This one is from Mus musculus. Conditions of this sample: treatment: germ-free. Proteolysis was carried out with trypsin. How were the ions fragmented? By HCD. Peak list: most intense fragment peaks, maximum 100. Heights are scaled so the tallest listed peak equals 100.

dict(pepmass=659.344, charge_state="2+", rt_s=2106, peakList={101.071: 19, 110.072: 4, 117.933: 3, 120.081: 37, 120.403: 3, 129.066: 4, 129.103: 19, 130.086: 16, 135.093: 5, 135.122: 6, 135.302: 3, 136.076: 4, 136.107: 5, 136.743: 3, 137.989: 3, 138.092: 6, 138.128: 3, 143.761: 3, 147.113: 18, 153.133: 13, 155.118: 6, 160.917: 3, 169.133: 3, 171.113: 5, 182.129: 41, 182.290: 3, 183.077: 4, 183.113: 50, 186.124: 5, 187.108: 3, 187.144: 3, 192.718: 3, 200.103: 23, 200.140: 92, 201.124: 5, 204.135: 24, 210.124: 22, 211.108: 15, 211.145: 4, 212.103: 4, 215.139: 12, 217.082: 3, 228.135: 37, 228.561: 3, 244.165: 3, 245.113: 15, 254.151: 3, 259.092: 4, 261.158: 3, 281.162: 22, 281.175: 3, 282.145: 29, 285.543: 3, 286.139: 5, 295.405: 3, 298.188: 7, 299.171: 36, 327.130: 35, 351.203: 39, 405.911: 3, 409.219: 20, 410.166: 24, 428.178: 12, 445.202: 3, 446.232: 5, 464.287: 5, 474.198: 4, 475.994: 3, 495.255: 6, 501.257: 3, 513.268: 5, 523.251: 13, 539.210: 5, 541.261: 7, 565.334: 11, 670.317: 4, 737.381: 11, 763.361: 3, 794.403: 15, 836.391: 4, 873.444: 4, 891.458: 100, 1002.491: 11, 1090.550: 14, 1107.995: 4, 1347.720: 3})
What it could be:
  QVAQPGGDTIFGK | near certain, 99%
Modifications: none; Formula: C58H92N16O19; Monoisotopic mass: 1316.6725 Da; Bonds covered: 10 of 12; Protein: Adenosine 5'-monophosphoramidase HINT1 (Hint1, P70349); Species: Mus musculus; Order taken from the database: Q1-V2, G7-D8
Peak annotations:
  101.071 a1
  120.081 immonium F
  129.103 y1-H2O
  130.086 y1-NH3
  147.113 y1
  171.113 int(VA)
  186.124 y2-H2O
  187.108 y2-NH3
  187.144 int(TI-CO)
  200.103 int(AQ)
  200.140 a2
  204.135 y2
  210.124 b2-H2O
  211.108 b2-NH3
  212.103 int(PGG)
  215.139 int(TI)
  217.082 int(DT)
  228.135 b2
  261.158 int(IF)
  281.162 b3-H2O
  282.145 b3-NH3
  299.171 b3
  327.130 int(PGGD)
  351.203 y3
  409.219 b4-H2O
  428.178 int(PGGDT)
  446.232 y9²⁺
  464.287 y4
  501.257 y10-H2O²⁺
  541.261 int(PGGDTI)
  565.334 y5
  737.381 y7
  794.403 y8
  836.391 b9-H2O
  873.444 y9-H2O
  891.458 y9
  1002.491 y10-NH3
  1090.550 y11